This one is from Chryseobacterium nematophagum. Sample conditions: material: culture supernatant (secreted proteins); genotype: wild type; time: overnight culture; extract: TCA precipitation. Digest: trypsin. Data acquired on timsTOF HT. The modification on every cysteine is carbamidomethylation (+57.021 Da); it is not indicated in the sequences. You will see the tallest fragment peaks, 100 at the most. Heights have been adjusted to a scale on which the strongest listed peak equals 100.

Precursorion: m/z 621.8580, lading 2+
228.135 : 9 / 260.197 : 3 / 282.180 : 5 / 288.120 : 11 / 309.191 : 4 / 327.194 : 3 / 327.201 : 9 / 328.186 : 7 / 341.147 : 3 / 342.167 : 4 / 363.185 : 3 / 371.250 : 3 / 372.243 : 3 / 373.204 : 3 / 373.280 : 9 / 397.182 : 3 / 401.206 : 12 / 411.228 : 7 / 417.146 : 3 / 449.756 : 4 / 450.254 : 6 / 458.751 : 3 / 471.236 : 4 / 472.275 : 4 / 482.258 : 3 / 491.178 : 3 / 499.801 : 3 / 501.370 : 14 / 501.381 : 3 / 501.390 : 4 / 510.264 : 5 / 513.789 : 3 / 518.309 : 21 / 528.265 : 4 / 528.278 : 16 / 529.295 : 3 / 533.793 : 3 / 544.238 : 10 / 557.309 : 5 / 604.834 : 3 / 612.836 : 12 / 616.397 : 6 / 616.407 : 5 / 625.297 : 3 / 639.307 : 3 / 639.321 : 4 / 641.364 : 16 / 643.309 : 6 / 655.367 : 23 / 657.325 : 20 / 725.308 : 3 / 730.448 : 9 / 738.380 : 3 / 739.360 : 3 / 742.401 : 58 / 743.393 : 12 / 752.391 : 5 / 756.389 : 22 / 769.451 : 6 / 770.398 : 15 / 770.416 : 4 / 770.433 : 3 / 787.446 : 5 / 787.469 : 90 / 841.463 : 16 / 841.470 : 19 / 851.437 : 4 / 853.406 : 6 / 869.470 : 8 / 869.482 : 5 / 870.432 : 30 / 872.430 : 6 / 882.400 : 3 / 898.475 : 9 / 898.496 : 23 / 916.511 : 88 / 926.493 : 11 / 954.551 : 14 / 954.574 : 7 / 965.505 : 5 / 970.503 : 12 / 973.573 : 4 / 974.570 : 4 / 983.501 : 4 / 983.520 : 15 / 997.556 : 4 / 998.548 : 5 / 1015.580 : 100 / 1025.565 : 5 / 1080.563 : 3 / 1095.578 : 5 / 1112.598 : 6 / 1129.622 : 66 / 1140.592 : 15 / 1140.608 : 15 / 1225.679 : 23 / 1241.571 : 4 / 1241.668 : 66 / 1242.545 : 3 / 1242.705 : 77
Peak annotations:
228.135  b2
260.197  y2
309.191  b3-H2O
327.201  b3
373.280  y3
449.756  y8-H2O++
501.381  y4
616.407  y5
725.308  b7-NH3
730.448  y6
769.451  y7-H2O
770.433  y7-NH3
787.469  y7
853.406  b8-NH3
870.432  b8
898.496  y8-H2O
916.511  y8
965.505  b9-H2O
983.520  b9
997.556  y9-H2O
998.548  y9-NH3
1015.580  y9
1112.598  y10-NH3
1129.622  y10
1242.705  p
Rank 1: INVEGNDKILK (firm, 99%)
Modified residues: none; Elemental formula: C54H95N15O18; Calculated monoisotopic mass: 1241.6980 Da; Bond coverage: 9 of 10; Observed mass: 1241.701 Da; Specificity: one end was not made by the enzyme; Order not fixed by the main ion series: L10-K11